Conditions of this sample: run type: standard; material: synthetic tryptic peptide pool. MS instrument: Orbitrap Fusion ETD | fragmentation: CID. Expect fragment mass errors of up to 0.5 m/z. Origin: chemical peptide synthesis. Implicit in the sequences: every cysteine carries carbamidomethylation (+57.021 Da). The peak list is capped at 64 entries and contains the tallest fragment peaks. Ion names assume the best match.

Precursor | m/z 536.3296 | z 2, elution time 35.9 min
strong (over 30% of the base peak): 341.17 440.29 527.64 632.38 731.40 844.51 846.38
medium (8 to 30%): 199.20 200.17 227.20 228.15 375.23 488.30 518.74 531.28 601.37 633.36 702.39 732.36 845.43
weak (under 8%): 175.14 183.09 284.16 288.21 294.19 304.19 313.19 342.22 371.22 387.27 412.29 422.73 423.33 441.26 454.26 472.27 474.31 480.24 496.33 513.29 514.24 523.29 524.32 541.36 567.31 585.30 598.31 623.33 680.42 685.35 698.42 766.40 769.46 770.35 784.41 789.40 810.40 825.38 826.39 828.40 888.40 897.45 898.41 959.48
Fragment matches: y8 844.51; y6 632.38; y7 731.40; b3 341.17; b4 440.29; p-H2O^2 527.64; b2 228.15; y8 iso1 845.43; a2 200.17; y5 531.28; y7 iso1 732.36; y6 iso1 633.36; b5 541.36; y4 474.31; b4 iso1 441.26; y2 288.21; b5-NH3 524.32; b9 897.45; y1 175.14; y3 387.27; b6 598.31; b4-NH3 423.33; a3 313.19; b5-H2O 523.29; y8^2 422.73; b7 685.35; b8 784.41; b8-H2O 766.40; a4 412.29
Ranked matches:
* NILVTGSVIR, 0.99
Precursor error: -0.1 ppm
Bonds covered: 8 of 9
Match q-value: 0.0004
Observed mass: 1070.645 Da
Stretches of unproven order: N1-I2